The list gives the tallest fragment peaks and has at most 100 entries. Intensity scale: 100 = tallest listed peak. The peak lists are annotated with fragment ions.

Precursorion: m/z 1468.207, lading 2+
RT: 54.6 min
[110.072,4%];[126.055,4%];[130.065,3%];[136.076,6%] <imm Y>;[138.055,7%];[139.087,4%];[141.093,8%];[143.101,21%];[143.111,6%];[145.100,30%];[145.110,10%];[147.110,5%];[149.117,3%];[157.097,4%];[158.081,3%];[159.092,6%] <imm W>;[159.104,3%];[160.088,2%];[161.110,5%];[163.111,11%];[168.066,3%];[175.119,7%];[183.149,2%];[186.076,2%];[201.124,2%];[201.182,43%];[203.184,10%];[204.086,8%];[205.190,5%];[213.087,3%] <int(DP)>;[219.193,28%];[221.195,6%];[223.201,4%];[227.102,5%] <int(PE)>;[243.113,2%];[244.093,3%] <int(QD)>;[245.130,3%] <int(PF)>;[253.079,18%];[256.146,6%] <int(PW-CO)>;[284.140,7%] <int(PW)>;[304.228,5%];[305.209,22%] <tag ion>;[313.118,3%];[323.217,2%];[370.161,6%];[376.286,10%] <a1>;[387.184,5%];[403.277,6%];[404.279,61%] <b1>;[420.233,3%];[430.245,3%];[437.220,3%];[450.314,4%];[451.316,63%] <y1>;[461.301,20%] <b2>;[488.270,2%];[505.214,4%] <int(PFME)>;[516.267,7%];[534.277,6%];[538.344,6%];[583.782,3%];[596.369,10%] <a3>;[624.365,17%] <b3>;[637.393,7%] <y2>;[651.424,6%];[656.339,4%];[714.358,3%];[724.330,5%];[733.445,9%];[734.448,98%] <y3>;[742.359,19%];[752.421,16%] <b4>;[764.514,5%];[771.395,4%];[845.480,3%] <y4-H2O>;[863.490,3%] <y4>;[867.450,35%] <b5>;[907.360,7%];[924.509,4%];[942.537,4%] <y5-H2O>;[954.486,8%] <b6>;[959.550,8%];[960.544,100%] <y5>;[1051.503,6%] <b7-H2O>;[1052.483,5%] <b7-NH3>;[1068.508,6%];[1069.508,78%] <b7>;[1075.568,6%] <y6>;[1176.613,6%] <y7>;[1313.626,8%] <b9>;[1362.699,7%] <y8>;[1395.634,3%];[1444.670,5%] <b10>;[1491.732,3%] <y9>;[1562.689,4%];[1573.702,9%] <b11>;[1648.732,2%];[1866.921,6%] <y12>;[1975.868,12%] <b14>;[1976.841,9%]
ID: (+304.21)-VGYQDSDPFMEWTDPEPWK(+304.21)
Probability: 99%
Formula: C121[13C]14H191N29[15N]2O40S; Explained intensity: 61%; Backbone bonds with an ion: 17 of 18; Neutral mass: 2934.399 Da; Stretches of unproven order: P8-F9

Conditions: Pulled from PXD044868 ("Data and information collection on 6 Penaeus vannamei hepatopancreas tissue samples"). Taxonomy: Penaeus vannamei. Sample conditions: material: hepatopancreas; treatment: white spot syndrome virus infection; time: 12 h post infection. Digestion of the proteins employed trypsin. Note that the instrument was Q Exactive HF.